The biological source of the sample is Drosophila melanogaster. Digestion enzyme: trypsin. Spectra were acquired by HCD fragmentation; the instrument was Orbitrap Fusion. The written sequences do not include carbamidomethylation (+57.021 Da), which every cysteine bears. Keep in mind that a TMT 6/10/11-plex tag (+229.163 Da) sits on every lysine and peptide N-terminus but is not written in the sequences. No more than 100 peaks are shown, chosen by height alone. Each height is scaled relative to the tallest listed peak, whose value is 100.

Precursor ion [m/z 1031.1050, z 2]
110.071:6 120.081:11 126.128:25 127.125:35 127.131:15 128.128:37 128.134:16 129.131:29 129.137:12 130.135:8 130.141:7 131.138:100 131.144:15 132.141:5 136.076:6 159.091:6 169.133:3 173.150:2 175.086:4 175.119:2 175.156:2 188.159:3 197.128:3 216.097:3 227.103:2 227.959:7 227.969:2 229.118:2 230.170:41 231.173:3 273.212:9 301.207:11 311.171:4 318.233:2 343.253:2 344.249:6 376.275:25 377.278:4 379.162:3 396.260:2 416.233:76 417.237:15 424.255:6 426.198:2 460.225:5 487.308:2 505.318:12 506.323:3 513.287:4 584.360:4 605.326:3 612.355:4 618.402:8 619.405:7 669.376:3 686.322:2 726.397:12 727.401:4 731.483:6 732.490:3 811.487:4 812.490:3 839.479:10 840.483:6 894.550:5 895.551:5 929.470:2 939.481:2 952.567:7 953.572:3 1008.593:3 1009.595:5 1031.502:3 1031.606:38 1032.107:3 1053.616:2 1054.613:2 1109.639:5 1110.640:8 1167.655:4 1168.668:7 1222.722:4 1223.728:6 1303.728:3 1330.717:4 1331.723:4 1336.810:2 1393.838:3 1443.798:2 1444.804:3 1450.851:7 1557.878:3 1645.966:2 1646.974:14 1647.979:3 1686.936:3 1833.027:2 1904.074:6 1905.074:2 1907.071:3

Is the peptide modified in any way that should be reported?
No, none.

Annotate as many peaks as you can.
y1 +K: 376.275
y2 +E: 505.318
y3 +L: 618.402
y4 +L: 731.483
y5 +Y: 894.550
y6 +N: 1008.593
y7 +T: 1109.639
y8 +I: 1222.722
y13: 1645.966
b1 +A: 301.207
b2 +D: 416.233
b3 +P: 513.287
b4 +V: 612.355
b5 +G: 669.376
b6 +G: 726.397
b7 +I: 839.479
b8 +I: 952.567
b9 +T: 1053.616
b10 +N: 1167.655
b11 +Y: 1330.717
b12 +L: 1443.798
y2-H2O: 487.308
a1: 273.212
a4: 584.360
a7: 811.487
internal PV-CO: 169.133
internal PV: 197.128
internal TN: 216.097
internal PVGG: 311.171
internal TNY: 379.162
internal PVGGI: 424.255
Imm-Y: 136.076
intact tag: 230.170
reporter: 126.128
reporter: 127.125
reporter: 127.131
reporter: 128.128
reporter: 128.134
reporter: 129.131
reporter: 129.137
reporter: 130.135
reporter: 130.141
reporter: 131.138
reporter: 131.144
reporter isotope: 132.141
intact tag isotope: 231.173
y1 isotope: 377.278
b2 isotope: 417.237
y2 isotope: 506.323
y3 isotope: 619.405
b6 isotope: 727.401
y4 isotope: 732.490
a7 isotope: 812.490
b7 isotope: 840.483
y5 isotope: 895.551
b8 isotope: 953.572
b9 isotope: 1054.613
b11 isotope: 1331.723
b12 isotope: 1444.804

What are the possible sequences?
ADPVGGIITNYLLEK
Posterior probability: 0.99

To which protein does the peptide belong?
Unconventional myosin ID (Myo31DF, Q23978), residues 172 to 186.

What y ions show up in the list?
y1, y2, y3, y4, y5, y6, y7, y8 and y13.

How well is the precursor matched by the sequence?
The m/z calculates to 1031.1034, so the error is +1.5 ppm.